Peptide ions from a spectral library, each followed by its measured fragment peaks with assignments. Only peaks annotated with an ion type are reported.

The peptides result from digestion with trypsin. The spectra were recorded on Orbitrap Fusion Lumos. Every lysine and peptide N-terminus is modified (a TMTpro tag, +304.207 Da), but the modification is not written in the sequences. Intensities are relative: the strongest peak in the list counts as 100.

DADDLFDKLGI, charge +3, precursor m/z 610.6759
BEGIN PEAKS
120.081 ... 29 Imm-F
305.213 ... 25 tag ion
420.241 ... 9 b1
491.279 ... 9 b2
606.306 ... 14 b3
661.416 ... 5 internal DKL
695.405 ... 16 internal FDK
721.332 ... 100 b4
734.509 ... 8 y4
764.908 ... 22 b8(2+)
834.415 ... 43 b5
849.533 ... 9 y5
1096.509 ... 9 b7
END PEAKS
Match probability: 0.99

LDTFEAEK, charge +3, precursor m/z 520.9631
BEGIN PEAKS
120.081 ... 66 Imm-F
277.118 ... 6 internal FE
281.679 ... 13 y2-H2O(2+)
305.214 ... 13 tag ion
317.198 ... 6 y3-H2O(2+)
418.297 ... 19 b1
451.320 ... 78 y1
533.324 ... 57 b2
562.351 ... 14 y2-H2O
580.362 ... 46 y2
606.377 ... 9 a3
616.362 ... 33 b3-H2O
634.372 ... 100 b3
651.399 ... 39 y3
753.446 ... 14 a4
762.430 ... 9 y4-H2O
780.441 ... 12 y4
781.440 ... 39 b4
882.490 ... 3 a5
910.483 ... 16 b5
981.519 ... 2 b6
END PEAKS
Match probability: 0.99

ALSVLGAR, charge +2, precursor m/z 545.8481
BEGIN PEAKS
158.092 ... 25 y1-NH3
175.119 ... 100 y1
229.129 ... 15 y2-NH3
286.151 ... 46 y3-NH3
303.178 ... 16 y3
305.214 ... 27 tag ion
348.255 ... 13 a1
376.251 ... 52 b1
399.233 ... 33 y4-NH3
416.262 ... 19 y4
489.335 ... 31 b2
515.333 ... 9 y5
536.844 ... 25 precursor-H2O(2+)
558.356 ... 25 b3-H2O
576.366 ... 96 b3
602.359 ... 32 y6
647.442 ... 11 a4
657.423 ... 30 b4-H2O
675.435 ... 98 b4
715.443 ... 30 y7
788.518 ... 47 b5
845.541 ... 50 b6
END PEAKS
Match probability: 0.99

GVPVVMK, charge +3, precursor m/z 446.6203
BEGIN PEAKS
291.683 ... 1 y2(2+)
305.213 ... 4 tag ion
362.235 ... 14 b1
433.308 ... 13 a2
451.318 ... 42 y1
461.302 ... 100 b2
558.355 ... 5 b3
582.358 ... 37 y2
629.428 ... 12 a4
657.423 ... 39 b4
681.426 ... 14 y3
728.495 ... 1 a5
756.490 ... 5 b5
780.495 ... 1 y4
END PEAKS
Match probability: 0.99